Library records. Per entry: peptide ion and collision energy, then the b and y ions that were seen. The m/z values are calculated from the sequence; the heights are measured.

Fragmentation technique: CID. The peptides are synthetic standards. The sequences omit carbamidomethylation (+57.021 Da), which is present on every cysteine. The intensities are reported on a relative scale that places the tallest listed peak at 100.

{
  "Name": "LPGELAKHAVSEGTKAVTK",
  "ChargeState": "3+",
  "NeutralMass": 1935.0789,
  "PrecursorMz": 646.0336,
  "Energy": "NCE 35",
  "ions": {"211.144": [2.4, "b2"],"248.160": [4.5, "y2"],"268.166": [1.4, "b3"],"324.208": [0.4, "y6^2"],"347.229": [2.1, "y3"],"352.719": [4.3, "y7^2"],"355.216": [1.5, "b7^2"],"397.208": [10.5, "b4"],"417.240": [2.3, "y8^2"],"418.266": [5.9, "y4"],"423.745": [2.0, "b8^2"],"459.264": [7.3, "b9^2"],"460.756": [7.0, "y9^2"],"508.798": [34.1, "b10^2"],"545.809": [7.5, "y11^2"],"546.361": [9.8, "y5"],"552.314": [11.5, "b11^2"],"581.329": [10.4, "b6"],"614.338": [45.3, "y12^2"],"647.409": [0.4, "y6"],"678.386": [9.1, "y13^2"],"704.430": [24.3, "y7"],"709.424": [13.5, "b7"],"713.904": [14.4, "y14^2"],"770.446": [19.1, "y15^2"],"795.436": [9.9, "b16^2"],"833.473": [12.6, "y8"],"834.968": [15.1, "y16^2"],"844.970": [14.2, "b17^2"],"846.483": [9.8, "b8"],"863.478": [100.0, "y17^2"],"895.494": [31.2, "b18^2"],"912.005": [40.0, "y18^2"],"917.520": [4.8, "b9"],"920.505": [38.6, "y9"],"1016.589": [4.1, "b10"],"1019.573": [11.9, "y10"],"1090.610": [5.3, "y11"],"1103.621": [0.7, "b11"],"1227.669": [2.6, "y12"],"1232.663": [0.8, "b12"],"1289.685": [0.3, "b13"],"1355.764": [0.2, "y13"]}
}

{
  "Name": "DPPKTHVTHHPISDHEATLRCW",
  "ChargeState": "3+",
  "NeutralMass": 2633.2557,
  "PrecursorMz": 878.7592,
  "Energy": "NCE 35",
  "ions": {"388.208": [2.6, "b7^2"],"521.229": [12.2, "y3"],"536.753": [22.9, "y8^2"],"575.791": [4.7, "b10^2"],"634.313": [9.4, "y4"],"637.783": [3.5, "y10^2"],"676.341": [19.6, "b6"],"680.860": [11.4, "b12^2"],"724.376": [100.0, "b13^2"],"735.361": [11.7, "y5"],"742.851": [91.6, "y12^2"],"781.889": [24.8, "b14^2"],"806.398": [12.8, "y6"],"811.381": [59.1, "y13^2"],"930.434": [27.0, "y15^2"],"935.440": [8.5, "y7"],"1013.516": [6.9, "b9"],"1072.499": [79.3, "y8"],"1099.021": [47.6, "y18^2"],"1135.575": [3.0, "b20^2"],"1150.575": [4.4, "b10"],"1163.069": [69.4, "y19^2"],"1187.526": [6.2, "y9"],"1211.595": [16.0, "y20^2"],"1274.558": [8.3, "y10"],"1484.695": [24.1, "y12"]}
}

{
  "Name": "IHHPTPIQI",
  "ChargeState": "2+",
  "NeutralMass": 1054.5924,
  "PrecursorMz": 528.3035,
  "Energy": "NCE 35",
  "ions": {"243.135": [6.3, "b4^2"],"251.150": [3.9, "b2"],"260.160": [7.8, "y2"],"293.658": [0.1, "b5^2"],"342.185": [0.5, "b6^2"],"373.245": [0.5, "y3"],"388.209": [10.0, "b3"],"398.727": [6.6, "b7^2"],"403.232": [0.2, "y7^2"],"462.756": [100.0, "b8^2"],"470.297": [18.5, "y4"],"471.761": [8.3, "y8^2"],"485.262": [0.7, "b4"],"571.345": [1.1, "y5"],"586.310": [16.2, "b5"],"668.398": [7.1, "y6"],"683.362": [0.5, "b6"],"796.446": [26.3, "b7"],"805.457": [4.0, "y7"],"924.505": [3.8, "b8"],"942.516": [0.3, "y8"]}
}

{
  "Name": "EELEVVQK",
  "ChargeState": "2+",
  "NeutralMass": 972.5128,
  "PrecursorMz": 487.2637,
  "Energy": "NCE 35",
  "ions": {"147.113": [4.3, "y1"],"259.092": [3.3, "b2"],"275.171": [13.4, "y2"],"301.679": [0.1, "y5^2"],"358.221": [17.8, "y6^2"],"372.177": [1.3, "b3"],"374.240": [45.7, "y3"],"422.742": [0.4, "y7^2"],"473.308": [100.0, "y4"],"501.219": [0.9, "b4"],"600.288": [0.6, "b5"],"602.351": [22.2, "y5"],"699.356": [0.9, "b6"],"715.435": [11.7, "y6"],"827.415": [1.5, "b7"],"844.477": [0.1, "y7"]}
}

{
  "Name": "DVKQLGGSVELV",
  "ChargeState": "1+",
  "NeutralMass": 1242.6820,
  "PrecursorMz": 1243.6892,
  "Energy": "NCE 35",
  "ions": {"360.213": [0.5, "y3"],"459.281": [0.1, "y4"],"471.256": [3.7, "b4"],"546.313": [0.3, "y5"],"584.340": [10.0, "b5"],"603.335": [0.7, "y6"],"641.362": [5.6, "b6"],"660.356": [1.7, "y7"],"698.383": [7.0, "b7"],"773.440": [12.9, "y8"],"785.415": [6.6, "b8"],"884.484": [26.5, "b9"],"901.499": [12.0, "y9"],"1013.526": [41.0, "b10"],"1029.594": [34.5, "y10"],"1126.610": [100.0, "b11"],"1128.662": [81.4, "y11"]}
}

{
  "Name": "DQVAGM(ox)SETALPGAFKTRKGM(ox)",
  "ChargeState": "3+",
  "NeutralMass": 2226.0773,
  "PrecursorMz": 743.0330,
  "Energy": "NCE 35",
  "ions": {"223.075": [0.1, "y2"],"244.093": [8.6, "b2"],"254.139": [0.3, "y4^2"],"343.161": [8.2, "b3"],"351.170": [0.4, "y3"],"414.198": [3.1, "b4"],"442.245": [2.5, "y7^2"],"471.220": [1.1, "b5"],"506.274": [0.4, "y9^2"],"507.271": [1.0, "y4"],"554.800": [9.5, "y10^2"],"608.318": [2.7, "y5"],"611.342": [6.2, "y11^2"],"618.255": [4.2, "b6"],"646.861": [5.4, "y12^2"],"697.385": [8.9, "y13^2"],"705.287": [18.6, "b7"],"736.413": [0.4, "y6"],"761.906": [7.4, "y14^2"],"805.422": [19.5, "y15^2"],"810.390": [0.3, "b16^2"],"834.330": [1.3, "b8"],"878.940": [6.5, "y16^2"],"883.482": [0.9, "y7"],"907.450": [69.0, "y17^2"],"935.378": [2.3, "b9"],"938.965": [1.3, "b18^2"],"942.969": [100.0, "y18^2"],"954.519": [1.0, "y8"],"992.503": [43.2, "y19^2"],"1003.012": [1.1, "b19^2"],"1006.415": [1.1, "b10"],"1011.540": [1.1, "y9"],"1031.523": [4.1, "b20^2"],"1056.532": [0.3, "y20^2"],"1108.593": [1.2, "y10"],"1119.499": [1.5, "b11"],"1216.551": [0.1, "b12"],"1221.677": [2.5, "y11"],"1292.714": [0.2, "y12"],"1344.610": [0.1, "b14"],"1393.762": [0.1, "y13"]}
}